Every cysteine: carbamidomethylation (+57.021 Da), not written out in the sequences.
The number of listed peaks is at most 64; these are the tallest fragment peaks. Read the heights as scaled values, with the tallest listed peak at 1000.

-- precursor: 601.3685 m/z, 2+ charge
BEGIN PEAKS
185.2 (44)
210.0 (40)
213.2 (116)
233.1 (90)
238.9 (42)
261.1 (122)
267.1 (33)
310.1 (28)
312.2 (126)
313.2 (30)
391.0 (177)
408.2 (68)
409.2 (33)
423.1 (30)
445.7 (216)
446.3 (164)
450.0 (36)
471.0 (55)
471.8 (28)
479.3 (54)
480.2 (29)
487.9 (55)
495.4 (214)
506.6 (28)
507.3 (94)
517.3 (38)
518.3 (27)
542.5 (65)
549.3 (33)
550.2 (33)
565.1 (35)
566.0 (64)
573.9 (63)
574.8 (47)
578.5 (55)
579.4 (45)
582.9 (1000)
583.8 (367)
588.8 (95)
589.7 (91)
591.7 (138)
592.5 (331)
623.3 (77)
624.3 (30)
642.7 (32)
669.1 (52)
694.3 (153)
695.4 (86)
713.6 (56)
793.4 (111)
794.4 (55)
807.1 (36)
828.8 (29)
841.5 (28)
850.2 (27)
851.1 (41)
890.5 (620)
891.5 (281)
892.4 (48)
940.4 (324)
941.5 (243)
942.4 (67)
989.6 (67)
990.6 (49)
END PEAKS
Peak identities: 185.2 is a(2)+; 213.2 is b(2)+; 312.2 is b(3)+; 409.2 is b(4)+; 445.7 is y(8)++; 495.4 is y(9)++; 592.5 is precursor-H2O++; 623.3 is y(5)+; 624.3 is y(5)+ iso1; 694.3 is y(6)+; 695.4 is y(6)+ iso1; 793.4 is y(7)+; 794.4 is y(7)+ iso1; 890.5 is y(8)+; 891.5 is y(8)+ iso1; 940.4 is b(9)+; 941.5 is b(9)+ iso1; 989.6 is y(9)+; 990.6 is y(9)+ iso1
Hits:
- VLVPVAFTLSR - 99%
Error: -0.5 ppm
Explained intensity: 45%
Cleavages seen: 6 of 10
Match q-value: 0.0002
Source protein: Symplekin (CHLRE_02g099200v5, A0A2K3E241)
Organism: Chlamydomonas reinhardtii
Stretches of unproven order: V1-L2, F7-L9, S10-R11

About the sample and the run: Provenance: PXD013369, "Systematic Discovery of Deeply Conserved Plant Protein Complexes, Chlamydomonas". Source species: Chlamydomonas reinhardtii. The sample was digested using trypsin. Low-resolution MS/MS; allow 0.5 m/z on fragment masses.